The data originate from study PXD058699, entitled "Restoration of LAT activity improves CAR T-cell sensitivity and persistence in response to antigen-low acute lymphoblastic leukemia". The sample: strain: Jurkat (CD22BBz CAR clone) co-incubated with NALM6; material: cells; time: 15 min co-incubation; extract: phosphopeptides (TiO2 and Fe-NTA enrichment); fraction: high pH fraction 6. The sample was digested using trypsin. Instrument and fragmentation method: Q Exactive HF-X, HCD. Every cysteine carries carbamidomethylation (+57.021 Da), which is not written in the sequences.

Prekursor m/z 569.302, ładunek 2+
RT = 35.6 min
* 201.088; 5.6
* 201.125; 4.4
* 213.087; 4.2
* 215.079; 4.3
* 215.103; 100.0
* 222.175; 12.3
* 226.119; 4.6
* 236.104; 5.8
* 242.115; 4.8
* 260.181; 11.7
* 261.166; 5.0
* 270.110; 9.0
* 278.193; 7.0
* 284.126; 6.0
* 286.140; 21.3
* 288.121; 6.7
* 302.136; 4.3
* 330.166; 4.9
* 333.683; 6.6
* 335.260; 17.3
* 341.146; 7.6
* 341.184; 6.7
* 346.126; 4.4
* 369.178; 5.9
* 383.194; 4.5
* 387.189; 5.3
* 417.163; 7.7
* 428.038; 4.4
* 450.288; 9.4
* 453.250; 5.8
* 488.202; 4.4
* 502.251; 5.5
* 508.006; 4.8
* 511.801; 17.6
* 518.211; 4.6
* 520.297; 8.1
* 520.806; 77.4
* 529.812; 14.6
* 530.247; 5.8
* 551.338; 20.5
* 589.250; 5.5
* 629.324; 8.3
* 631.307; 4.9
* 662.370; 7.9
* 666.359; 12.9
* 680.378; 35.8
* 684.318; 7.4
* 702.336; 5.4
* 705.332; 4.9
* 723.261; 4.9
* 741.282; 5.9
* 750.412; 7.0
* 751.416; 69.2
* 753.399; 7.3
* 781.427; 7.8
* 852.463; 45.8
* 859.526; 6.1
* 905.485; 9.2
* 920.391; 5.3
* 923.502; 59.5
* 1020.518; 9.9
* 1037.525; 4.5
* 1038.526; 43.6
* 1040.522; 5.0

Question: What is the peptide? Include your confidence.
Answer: VDATAETDLAK(+4.03)
Confidence: almost certain

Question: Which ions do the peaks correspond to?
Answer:
  201.088 int. AE
  215.103 b2
  222.175 y2
  270.110 int. DAT-H2O
  284.126 int. TAE-H2O
  286.140 b3
  288.121 int. DAT
  302.136 int. TAE
  330.166 int. TDL
  335.260 y3
  346.126 int. ETD
  369.178 b4-H2O
  387.189 b4
  417.163 int. AETD
  450.288 y4
  453.250 y9-H2O++
  551.338 y5
  662.370 y6-H2O
  680.378 y6
  751.416 y7
  852.463 y8
  905.485 y9-H2O
  923.502 y9
  1020.518 y10-H2O
  1038.526 y10